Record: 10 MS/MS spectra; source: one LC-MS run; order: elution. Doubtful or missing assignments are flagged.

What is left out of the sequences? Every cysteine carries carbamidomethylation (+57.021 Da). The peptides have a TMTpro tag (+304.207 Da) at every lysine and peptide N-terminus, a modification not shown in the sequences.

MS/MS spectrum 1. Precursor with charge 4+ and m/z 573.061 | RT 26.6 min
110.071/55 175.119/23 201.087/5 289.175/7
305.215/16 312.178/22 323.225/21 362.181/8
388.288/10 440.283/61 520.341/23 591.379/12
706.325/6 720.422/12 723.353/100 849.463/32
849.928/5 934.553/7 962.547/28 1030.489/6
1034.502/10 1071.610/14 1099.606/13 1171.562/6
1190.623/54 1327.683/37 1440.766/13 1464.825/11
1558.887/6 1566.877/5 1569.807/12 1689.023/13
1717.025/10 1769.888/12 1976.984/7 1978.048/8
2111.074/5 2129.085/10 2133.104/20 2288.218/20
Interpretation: none found

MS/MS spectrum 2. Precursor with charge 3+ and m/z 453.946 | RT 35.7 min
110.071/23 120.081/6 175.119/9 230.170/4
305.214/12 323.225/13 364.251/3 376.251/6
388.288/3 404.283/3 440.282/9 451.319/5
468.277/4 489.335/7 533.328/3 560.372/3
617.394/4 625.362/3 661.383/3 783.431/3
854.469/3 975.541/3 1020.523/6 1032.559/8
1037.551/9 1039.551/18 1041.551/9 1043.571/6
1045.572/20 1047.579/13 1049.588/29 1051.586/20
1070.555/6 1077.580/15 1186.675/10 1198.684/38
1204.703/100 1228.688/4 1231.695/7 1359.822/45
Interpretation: no reliable match

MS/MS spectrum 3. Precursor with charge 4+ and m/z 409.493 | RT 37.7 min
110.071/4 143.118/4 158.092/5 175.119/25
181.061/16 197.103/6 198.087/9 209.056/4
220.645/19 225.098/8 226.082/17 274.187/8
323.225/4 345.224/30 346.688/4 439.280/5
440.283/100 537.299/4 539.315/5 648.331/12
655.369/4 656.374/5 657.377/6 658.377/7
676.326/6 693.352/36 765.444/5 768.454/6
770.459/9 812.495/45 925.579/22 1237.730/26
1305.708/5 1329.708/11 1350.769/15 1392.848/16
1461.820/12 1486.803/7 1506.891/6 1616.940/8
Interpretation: unidentified

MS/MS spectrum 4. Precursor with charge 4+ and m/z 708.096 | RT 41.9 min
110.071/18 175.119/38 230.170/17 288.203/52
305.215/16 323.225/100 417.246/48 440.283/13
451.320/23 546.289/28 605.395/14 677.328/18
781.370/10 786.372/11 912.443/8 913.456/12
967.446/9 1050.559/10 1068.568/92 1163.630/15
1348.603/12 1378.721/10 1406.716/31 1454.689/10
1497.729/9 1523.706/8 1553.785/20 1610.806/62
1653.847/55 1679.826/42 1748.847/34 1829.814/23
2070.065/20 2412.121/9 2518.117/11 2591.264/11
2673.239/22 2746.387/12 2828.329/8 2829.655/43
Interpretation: no reliable match

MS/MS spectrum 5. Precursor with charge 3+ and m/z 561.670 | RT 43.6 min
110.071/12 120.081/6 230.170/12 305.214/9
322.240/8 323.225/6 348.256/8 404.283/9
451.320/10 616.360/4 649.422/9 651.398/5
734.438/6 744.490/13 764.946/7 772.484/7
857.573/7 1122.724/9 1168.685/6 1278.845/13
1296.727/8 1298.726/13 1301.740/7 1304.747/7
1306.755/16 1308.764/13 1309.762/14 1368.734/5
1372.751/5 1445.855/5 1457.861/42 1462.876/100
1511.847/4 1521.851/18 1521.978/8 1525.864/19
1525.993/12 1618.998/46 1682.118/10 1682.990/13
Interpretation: no peptide assigned

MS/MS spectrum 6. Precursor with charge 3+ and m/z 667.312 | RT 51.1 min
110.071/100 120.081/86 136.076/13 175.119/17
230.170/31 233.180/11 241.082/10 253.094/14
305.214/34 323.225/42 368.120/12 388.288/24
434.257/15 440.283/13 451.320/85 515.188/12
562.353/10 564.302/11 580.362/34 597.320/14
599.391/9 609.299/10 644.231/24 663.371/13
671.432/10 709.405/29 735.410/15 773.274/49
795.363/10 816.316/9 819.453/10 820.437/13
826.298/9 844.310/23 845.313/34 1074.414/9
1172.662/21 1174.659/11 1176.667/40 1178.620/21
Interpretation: unassigned

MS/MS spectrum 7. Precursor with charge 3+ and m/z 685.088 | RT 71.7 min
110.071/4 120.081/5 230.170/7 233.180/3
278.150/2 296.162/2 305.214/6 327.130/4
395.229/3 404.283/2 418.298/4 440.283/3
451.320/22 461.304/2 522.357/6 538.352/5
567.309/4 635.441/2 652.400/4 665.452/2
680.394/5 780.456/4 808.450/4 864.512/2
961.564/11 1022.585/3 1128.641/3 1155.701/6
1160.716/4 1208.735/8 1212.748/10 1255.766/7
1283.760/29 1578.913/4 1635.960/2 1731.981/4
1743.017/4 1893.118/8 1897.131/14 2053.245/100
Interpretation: no reliable match

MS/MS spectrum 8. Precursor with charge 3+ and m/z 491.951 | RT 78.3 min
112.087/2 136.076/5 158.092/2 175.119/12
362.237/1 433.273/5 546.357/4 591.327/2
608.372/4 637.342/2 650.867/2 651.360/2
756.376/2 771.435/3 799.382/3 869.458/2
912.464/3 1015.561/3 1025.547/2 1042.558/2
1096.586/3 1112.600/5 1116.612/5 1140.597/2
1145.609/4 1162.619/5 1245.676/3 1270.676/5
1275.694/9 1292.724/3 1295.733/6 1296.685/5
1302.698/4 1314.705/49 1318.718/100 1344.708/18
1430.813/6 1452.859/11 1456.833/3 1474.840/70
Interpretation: QMQPRPRTR, probability 55%
Peak labels:
112.087 imm(R-NH3)
158.092 y1-NH3
175.119 y1
433.273 b1
591.327 b7-NH3^2
1025.547 b6-NH3
1042.558 b6

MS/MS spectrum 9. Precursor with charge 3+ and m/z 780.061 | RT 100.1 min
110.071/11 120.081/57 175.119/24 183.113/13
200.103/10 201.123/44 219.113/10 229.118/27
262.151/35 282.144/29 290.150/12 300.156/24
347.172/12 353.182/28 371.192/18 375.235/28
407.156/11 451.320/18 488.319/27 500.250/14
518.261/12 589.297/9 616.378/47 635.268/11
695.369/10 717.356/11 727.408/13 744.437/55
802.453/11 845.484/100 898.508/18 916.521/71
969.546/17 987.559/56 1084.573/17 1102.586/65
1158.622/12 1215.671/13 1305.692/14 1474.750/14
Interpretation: unassigned

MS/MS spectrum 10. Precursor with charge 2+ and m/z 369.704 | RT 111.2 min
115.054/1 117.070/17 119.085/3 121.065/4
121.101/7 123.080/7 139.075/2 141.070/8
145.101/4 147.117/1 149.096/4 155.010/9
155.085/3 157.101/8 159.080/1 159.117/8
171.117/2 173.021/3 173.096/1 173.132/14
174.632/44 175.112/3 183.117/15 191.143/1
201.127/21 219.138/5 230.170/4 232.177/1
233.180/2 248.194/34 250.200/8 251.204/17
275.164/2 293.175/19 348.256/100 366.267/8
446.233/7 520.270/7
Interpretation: no reliable match

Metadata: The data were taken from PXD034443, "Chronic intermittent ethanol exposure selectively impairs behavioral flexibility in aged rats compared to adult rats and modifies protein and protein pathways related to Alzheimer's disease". The sample material stems from Rattus norvegicus. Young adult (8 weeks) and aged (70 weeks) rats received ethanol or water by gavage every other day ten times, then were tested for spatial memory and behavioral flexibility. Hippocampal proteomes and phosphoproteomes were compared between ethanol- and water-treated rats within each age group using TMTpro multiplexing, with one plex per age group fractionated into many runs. Experimental condition: material: hippocampus; time: young adult (8 weeks old at start); tmt mix: ethanol gavage and water gavage rats; fraction: 22. Peptides were generated by digestion with trypsin. The instrument used was Q Exactive HF.